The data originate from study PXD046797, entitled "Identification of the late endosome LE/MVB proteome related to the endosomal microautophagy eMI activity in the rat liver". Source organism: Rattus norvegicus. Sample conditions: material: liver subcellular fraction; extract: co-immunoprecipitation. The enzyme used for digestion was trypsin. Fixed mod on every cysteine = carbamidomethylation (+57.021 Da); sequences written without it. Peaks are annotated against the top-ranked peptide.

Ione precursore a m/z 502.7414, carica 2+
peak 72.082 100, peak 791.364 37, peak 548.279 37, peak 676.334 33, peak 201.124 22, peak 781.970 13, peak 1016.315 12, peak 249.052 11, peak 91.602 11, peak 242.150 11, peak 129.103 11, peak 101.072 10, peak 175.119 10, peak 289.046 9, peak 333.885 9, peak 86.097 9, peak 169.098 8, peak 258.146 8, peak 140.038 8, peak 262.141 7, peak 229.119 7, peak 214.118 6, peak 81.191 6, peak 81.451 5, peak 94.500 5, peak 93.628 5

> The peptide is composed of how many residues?
9 residues long.

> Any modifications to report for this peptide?
No reportable modification.

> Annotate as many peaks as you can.
  175.119 y(1) +R
  548.279 y(5)
  676.334 y(6) +Q
  791.364 y(7) +D
  214.118 b(2) +VN
  72.082 V immonium
  101.072 Q immonium

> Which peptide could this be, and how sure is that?
VNDQSQASR
Confidence: 0.98